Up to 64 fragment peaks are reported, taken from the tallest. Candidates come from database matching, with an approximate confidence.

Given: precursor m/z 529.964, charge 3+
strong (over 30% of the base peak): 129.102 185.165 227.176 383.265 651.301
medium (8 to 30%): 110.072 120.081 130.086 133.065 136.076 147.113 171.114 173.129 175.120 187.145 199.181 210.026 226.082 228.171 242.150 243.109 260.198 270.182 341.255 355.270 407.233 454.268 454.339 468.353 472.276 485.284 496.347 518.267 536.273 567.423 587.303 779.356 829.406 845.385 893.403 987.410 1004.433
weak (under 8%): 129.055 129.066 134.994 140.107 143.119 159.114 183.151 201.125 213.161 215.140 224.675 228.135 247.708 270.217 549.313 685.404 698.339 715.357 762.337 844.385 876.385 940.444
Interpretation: VKLLIQNQDEM[+15.9949]IK (confidence 35%) or VKLLIQNQDEM[+15.9949]LK (confidence 30%) or VKILIQNQDEM[+15.9949]IK (confidence 30%)
Leucine and isoleucine cannot be told apart here.
Ion assignments under the best match: y1-18 at 129.102, y1-17 at 130.086, y1 at 147.113, b2 at 228.171, y2 at 260.198, b3 at 341.255, internal KLL at 355.270, y3 at 407.233, b4 at 454.339, internal KLLI at 468.353, y4-64 at 472.276, y4-18 at 518.267, y4 at 536.273, b5 at 567.423, y5-64 at 587.303, y5 at 651.301, y6-64 at 715.357, y6-17 at 762.337, y6 at 779.356, y7-64 at 829.406, y7-17 at 876.385, y7 at 893.403, y8-17 at 1004.433

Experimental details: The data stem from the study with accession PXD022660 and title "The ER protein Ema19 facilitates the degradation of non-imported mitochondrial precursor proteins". Organisms in this study: Chlamydomonas reinhardtii and Saccharomyces cerevisiae. Enzyme used for proteolysis: trypsin. Data were collected on Q Exactive HF. Note that fragments of known charge are reported as if singly charged.